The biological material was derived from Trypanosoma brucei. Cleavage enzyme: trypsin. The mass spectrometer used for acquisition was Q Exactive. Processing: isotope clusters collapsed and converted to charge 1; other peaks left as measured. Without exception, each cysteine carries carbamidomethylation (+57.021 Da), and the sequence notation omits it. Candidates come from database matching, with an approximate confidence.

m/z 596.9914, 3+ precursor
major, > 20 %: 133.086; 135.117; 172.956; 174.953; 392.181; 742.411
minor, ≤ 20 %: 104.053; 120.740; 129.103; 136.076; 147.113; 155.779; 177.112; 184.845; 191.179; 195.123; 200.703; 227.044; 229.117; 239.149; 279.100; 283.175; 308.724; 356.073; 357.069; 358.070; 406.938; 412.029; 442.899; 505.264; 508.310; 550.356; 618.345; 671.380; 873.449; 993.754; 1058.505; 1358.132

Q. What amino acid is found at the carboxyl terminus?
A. K, lysine.

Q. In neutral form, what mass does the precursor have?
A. M = (m/z − 1.00728) × 3 = 1787.952 Da.

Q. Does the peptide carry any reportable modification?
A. No modifications to list.

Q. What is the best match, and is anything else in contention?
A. IDYLLIGGAMAYTFLK - 0.99

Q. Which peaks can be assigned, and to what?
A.
- 104.05: immonium M
- 129.10: y1-H2O
- 136.08: immonium Y
- 147.11: y1
- 229.12: b2
- 392.18: b3
- 505.26: b4
- 508.31: y4
- 618.35: b5
- 671.38: y5
- 742.41: y6
- 873.45: y7